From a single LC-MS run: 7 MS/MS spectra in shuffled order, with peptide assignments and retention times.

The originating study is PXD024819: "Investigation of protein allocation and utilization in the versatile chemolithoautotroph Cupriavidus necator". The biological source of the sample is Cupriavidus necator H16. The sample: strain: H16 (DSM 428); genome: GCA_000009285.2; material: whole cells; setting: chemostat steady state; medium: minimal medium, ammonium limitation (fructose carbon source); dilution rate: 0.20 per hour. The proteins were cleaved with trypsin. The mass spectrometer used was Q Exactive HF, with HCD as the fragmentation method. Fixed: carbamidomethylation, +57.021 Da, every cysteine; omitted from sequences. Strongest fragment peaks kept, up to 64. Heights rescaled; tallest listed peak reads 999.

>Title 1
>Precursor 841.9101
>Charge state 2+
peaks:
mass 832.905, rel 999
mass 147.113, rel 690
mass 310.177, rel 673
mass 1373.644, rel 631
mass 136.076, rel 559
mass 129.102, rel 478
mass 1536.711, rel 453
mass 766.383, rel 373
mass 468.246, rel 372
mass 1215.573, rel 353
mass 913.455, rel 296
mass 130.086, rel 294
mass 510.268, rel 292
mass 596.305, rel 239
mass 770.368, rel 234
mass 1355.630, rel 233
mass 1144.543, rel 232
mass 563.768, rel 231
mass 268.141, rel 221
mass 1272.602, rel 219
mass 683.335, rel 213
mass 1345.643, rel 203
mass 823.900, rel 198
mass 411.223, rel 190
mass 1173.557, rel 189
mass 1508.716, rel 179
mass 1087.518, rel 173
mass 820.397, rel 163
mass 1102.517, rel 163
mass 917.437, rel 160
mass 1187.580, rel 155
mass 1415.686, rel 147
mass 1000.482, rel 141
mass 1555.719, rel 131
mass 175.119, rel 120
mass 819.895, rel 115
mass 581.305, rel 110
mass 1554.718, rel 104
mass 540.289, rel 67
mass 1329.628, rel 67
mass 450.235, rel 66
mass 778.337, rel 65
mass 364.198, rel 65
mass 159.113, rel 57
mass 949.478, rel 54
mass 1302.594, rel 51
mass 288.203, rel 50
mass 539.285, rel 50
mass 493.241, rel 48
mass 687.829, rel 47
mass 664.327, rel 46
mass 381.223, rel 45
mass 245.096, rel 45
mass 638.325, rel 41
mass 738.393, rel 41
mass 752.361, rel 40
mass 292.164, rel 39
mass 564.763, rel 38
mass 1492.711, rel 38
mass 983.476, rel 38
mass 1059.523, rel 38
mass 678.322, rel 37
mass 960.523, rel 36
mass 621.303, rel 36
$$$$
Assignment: [Gln->pyro-Glu]-QRIEAGQFSSGAGTYK [0.99]
Fragment matches: parent-H2O++ 832.905, y1+ 147.113, y2+ 310.177, b14+ 1373.644, immonium Y 136.076, y1-H2O+ 129.102, b15+ 1536.711, b7+ 766.383, y4+ 468.246, b12+ 1215.573, b8+ 913.455, y1-NH3+ 130.086, b4+ 510.268, y6+ 596.305, y8+ 770.368, b14-H2O+ 1355.630, b11+ 1144.543, b11-H2O++ 563.768, b2+ 268.141, b13+ 1272.602, y7+ 683.335, a14+ 1345.643, y3+ 411.223, y12+ 1173.557, a15+ 1508.716, b10+ 1087.518, y11+ 1102.517, y9+ 917.437, a12+ 1187.580, y14+ 1415.686, b9+ 1000.482, b5+ 581.305, y4-H2O+ 450.235, b3-NH3+ 364.198, y13+ 1302.594, y5+ 539.285, b4-NH3+ 493.241, b3+ 381.223, b6+ 638.325, a7+ 738.393, y8-H2O+ 752.361, y2-H2O+ 292.164, a10+ 1059.523, b14-H2O++ 678.322, b6-NH3+ 621.303
Elution time: 33.6 minutes

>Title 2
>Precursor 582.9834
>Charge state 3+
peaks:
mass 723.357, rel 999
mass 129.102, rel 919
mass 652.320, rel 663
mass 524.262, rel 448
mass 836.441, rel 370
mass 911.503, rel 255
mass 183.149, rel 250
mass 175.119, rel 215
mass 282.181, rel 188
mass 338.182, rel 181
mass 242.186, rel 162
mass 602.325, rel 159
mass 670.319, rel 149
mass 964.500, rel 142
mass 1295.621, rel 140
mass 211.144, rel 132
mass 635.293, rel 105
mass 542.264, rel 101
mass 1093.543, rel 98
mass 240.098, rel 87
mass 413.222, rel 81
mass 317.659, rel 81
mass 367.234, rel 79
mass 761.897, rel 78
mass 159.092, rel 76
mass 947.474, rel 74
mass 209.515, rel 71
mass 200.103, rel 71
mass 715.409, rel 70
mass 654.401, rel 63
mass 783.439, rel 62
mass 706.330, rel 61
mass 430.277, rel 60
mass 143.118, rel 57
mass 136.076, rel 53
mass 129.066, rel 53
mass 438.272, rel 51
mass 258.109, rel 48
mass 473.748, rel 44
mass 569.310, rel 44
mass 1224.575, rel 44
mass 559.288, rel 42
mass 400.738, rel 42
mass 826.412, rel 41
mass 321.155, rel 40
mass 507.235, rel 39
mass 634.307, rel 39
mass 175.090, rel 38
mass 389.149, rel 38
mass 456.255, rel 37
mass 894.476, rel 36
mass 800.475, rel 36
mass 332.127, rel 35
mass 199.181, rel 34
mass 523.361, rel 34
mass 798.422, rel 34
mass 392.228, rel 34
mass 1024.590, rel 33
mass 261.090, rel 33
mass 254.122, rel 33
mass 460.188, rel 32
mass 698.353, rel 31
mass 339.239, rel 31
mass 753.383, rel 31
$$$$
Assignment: IKPIAMEQLAQWYR [0.98]
Fragment matches: y5+ 723.357, y4+ 652.320, y3+ 524.262, y6+ 836.441, b8+ 911.503, PI-CO internal 183.149, y1+ 175.119, PIA internal 282.181, y2+ 338.182, b2+ 242.186, PIAMEQ internal 670.319, y7+ 964.500, y10+ 1295.621, PI internal 211.144, y4-NH3+ 635.293, PIAME internal 542.264, y8+ 1093.543, EQ-H2O internal 240.098, PIAM internal 413.222, immonium W 159.092, y7-NH3+ 947.474, AQ internal 200.103, b6+ 654.401, b7+ 783.439, y5-NH3+ 706.330, immonium Y 136.076, EQ internal 258.109, y9+ 1224.575, y2-NH3+ 321.155, y3-NH3+ 507.235, y4-H2O+ 634.307, MEQ internal 389.149, b8++ 456.255, b8-NH3+ 894.476, AME internal 332.127, b5+ 523.361, b7++ 392.228, b9+ 1024.590, ME internal 261.090, y3-NH3++ 254.122, AMEQ internal 460.188, b3+ 339.239, y12++ 753.383
Elution time: 48.9 minutes

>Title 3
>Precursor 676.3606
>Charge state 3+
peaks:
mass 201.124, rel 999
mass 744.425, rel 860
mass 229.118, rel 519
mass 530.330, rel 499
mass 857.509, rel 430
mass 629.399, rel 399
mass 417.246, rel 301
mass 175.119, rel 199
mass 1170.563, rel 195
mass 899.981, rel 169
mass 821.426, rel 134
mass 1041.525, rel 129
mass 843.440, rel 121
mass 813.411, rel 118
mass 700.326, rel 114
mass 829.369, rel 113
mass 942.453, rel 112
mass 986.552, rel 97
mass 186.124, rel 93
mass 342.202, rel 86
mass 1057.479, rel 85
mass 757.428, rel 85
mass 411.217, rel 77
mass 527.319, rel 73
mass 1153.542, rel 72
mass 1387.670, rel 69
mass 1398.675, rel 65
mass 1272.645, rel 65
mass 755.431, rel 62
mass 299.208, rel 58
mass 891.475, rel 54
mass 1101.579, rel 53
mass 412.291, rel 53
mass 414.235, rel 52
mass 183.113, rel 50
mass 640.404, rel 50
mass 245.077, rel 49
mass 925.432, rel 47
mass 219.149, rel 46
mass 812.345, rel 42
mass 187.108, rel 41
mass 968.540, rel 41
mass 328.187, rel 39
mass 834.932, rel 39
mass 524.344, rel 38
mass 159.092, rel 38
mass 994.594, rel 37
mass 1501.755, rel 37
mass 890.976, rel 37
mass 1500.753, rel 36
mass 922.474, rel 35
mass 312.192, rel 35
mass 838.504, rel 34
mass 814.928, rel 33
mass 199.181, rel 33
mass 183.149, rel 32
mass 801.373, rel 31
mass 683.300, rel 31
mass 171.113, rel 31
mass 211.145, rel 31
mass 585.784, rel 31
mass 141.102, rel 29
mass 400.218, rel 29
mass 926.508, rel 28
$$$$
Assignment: DLLGKLDGNDELDVLLER [0.99]
Fragment matches: a2+ 201.124, y6+ 744.425, b2+ 229.118, y4+ 530.330, y7+ 857.509, y5+ 629.399, y3+ 417.246, y1+ 175.119, b11+ 1170.563, y16++ 899.981, b10+ 1041.525, y15++ 843.440, y8+ 986.552, GK internal 186.124, b3+ 342.202, b5+ 527.319, b11-NH3+ 1153.542, y12+ 1387.670, b13+ 1398.675, y11+ 1272.645, b7+ 755.431, LGK internal 299.208, y16-NH3++ 891.475, y9+ 1101.579, LLGK internal 412.291, GKLD internal 414.235, b6+ 640.404, DE internal 245.077, y8-H2O+ 968.540, LDV internal 328.187, y15-NH3++ 834.932, y13+ M+1 1501.755, y16-H2O++ 890.976, y13+ 1500.753, b6-NH3++ 312.192, y14++ 814.928, LG internal 171.113, b11++ 585.784, y3-NH3+ 400.218
Elution time: 61.8 minutes

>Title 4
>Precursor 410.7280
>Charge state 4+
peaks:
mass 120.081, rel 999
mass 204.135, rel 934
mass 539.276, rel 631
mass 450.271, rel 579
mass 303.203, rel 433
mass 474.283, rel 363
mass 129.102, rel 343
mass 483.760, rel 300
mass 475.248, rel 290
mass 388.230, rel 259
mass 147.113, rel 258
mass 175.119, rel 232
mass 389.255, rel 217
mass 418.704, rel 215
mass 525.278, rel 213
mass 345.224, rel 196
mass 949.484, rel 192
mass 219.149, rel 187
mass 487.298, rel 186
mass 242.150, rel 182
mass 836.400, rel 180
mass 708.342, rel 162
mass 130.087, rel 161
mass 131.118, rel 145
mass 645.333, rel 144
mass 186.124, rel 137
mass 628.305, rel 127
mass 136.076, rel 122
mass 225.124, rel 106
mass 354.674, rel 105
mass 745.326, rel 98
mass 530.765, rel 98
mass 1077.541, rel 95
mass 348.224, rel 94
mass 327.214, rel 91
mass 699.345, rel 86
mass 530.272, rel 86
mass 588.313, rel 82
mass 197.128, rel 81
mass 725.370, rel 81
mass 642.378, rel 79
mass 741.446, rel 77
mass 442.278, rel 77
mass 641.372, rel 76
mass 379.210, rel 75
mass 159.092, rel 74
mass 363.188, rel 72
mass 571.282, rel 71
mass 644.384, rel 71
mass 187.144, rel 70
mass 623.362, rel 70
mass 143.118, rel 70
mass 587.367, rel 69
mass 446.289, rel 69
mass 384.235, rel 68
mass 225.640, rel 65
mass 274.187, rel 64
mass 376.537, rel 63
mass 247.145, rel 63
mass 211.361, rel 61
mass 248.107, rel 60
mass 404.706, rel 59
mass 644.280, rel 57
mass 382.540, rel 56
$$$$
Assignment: LQHLREGDQIFVGK [0.99]
Fragment matches: immonium F 120.081, y2+ 204.135, b9++ 539.276, y4+ 450.271, y3+ 303.203, b4-H2O+ 474.283, y1-H2O+ 129.102, b8++ 475.248, y1+ 147.113, b8+ 949.484, FV-CO internal 219.149, b2+ 242.150, y1-NH3+ 130.087, y2-H2O+ 186.124, b2-NH3+ 225.124, b9-NH3++ 530.765, b9+ 1077.541, b9-H2O++ 530.272, b3+ 379.210, y4++ 225.640, FV internal 247.145
Elution time: 27.4 minutes

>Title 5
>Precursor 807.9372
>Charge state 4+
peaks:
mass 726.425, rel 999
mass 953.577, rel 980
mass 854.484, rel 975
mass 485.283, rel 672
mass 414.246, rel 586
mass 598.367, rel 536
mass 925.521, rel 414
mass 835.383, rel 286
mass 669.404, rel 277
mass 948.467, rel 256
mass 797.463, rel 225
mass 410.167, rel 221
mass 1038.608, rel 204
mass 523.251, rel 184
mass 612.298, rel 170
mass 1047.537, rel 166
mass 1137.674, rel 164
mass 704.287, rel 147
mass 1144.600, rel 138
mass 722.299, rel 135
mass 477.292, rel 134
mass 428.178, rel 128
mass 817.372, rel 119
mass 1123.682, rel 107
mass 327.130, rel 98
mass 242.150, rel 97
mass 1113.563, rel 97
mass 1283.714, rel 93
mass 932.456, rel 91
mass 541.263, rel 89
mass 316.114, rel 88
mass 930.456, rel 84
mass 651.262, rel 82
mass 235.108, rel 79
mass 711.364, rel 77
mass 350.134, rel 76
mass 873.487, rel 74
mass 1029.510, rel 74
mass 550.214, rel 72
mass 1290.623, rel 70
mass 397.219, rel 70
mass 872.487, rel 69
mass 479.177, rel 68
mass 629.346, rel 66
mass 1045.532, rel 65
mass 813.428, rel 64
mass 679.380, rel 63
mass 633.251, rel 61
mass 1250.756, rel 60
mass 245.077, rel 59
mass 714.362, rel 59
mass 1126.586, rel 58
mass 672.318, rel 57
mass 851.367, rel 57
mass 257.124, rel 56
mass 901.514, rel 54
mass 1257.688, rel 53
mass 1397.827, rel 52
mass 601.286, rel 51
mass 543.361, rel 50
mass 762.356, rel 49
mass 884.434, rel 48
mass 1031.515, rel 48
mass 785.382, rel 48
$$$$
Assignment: AYDEATALLVGDALQTQAFIVLAGAGAIAPAAR [0.99]
Fragment matches: y8+ 726.425, y10+ 854.484, y5+ 485.283, y4+ 414.246, y6+ 598.367, y11+ 925.521, b8+ 835.383, y7+ 669.404, b9+ 948.467, y9+ 797.463, y12+ 1038.608, b10+ 1047.537, y13+ 1137.674, b7-H2O+ 704.287, b7+ 722.299, b8-H2O+ 817.372, LQ internal 242.150, DEA internal 316.114, b9-H2O+ 930.456, b6+ 651.262, b2+ 235.108, b3+ 350.134, b5+ 550.214, b13+ 1290.623, y4-NH3+ 397.219, b4+ 479.177, b6-H2O+ 633.251, y14+ 1250.756, DE internal 245.077, AGAG internal 257.124, y15+ 1397.827
Elution time: 85.7 minutes

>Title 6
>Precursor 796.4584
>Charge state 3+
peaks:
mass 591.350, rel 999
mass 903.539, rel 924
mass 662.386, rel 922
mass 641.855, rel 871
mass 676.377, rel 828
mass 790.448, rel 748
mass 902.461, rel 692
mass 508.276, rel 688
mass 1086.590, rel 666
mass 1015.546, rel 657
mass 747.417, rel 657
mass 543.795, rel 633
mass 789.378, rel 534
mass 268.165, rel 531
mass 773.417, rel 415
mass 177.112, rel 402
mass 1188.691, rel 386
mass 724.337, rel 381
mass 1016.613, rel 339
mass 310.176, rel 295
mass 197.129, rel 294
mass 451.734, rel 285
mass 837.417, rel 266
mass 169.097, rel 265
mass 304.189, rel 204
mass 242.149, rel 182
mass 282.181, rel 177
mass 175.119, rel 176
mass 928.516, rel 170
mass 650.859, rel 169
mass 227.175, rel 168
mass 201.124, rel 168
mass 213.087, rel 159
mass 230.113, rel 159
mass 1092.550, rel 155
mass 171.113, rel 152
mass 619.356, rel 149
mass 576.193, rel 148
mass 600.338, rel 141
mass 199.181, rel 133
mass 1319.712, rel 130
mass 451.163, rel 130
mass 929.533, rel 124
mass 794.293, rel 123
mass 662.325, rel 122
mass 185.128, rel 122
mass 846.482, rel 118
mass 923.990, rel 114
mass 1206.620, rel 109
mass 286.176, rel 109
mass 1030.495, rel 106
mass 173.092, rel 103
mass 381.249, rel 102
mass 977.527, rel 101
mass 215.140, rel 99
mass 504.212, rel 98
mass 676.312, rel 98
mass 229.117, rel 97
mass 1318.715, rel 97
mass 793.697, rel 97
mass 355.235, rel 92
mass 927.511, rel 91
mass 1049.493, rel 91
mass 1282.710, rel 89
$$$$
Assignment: APADGYTILLAITALIQAPALYK [0.99]
Fragment matches: y5+ 591.350, y8+ 903.539, y6+ 662.386, y7+ 790.448, b9+ 902.461, b11+ 1086.590, b10+ 1015.546, b8+ 789.378, AIT-H2O internal 268.165, y7-NH3+ 773.417, y11+ 1188.691, y9+ 1016.613, y2+ 310.176, TI-H2O internal 197.129, b2+ 169.097, IQ internal 242.149, PAL internal 282.181, IL internal 227.175, IL-CO internal 199.181, LA internal 185.128, AIT internal 286.176, TA internal 173.092, TI internal 215.140, PADGY internal 504.212, LIQ internal 355.235, b13-H2O+ 1282.710
Elution time: 91.7 minutes

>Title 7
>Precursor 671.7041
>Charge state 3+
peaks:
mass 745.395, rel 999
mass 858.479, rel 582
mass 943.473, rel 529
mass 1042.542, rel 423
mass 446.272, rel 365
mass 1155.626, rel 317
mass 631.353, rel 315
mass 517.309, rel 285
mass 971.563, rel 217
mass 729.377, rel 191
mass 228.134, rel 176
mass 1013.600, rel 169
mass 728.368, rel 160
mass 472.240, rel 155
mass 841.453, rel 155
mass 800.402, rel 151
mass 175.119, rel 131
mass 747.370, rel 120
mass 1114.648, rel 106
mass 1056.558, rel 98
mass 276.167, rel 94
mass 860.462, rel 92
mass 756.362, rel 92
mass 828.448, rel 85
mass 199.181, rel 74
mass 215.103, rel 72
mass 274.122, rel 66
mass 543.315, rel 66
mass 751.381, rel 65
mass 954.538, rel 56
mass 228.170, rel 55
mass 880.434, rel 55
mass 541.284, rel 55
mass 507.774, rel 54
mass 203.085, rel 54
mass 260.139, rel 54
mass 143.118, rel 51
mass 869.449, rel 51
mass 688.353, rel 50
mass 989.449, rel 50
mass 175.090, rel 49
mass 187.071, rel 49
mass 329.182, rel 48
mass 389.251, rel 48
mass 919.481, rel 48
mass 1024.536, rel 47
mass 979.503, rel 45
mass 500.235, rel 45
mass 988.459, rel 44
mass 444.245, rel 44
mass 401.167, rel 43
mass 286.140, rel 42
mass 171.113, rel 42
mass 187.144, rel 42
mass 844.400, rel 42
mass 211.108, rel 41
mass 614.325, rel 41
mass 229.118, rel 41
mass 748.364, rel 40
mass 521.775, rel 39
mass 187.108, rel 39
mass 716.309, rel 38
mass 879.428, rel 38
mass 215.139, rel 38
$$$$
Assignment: VKSEVGEVDVLINNAGITR [0.99]
Fragment matches: y7+ 745.395, y8+ 858.479, b9+ 943.473, b10+ 1042.542, y4+ 446.272, b11+ 1155.626, y6+ 631.353, y5+ 517.309, y9+ 971.563, b7+ 729.377, IN internal 228.134, y7-NH3+ 728.368, b9++ 472.240, y8-NH3+ 841.453, y1+ 175.119, y2+ 276.167, b17-H2O++ 860.462, b8+ 828.448, VD internal 215.103, b5+ 543.315, y9-NH3+ 954.538, b2+ 228.170, GI-CO internal 143.118, GE internal 187.071, y3+ 389.251, b10-H2O+ 1024.536, b4+ 444.245, GEVD internal 401.167, EVG internal 286.140, GI internal 171.113, IT-CO internal 187.144, EV-H2O internal 211.108, y6-NH3+ 614.325, EV internal 229.118, b10++ 521.775, VD-CO internal 187.108, IT internal 215.139
Another precursor seems to contribute: MAALCDVYVNDAFGTAHR [z=3] - b2+ 203.085, b3+ 274.122, y5+ 541.284, y6+ 688.353, y9+ 988.459
Elution time: 44.7 minutes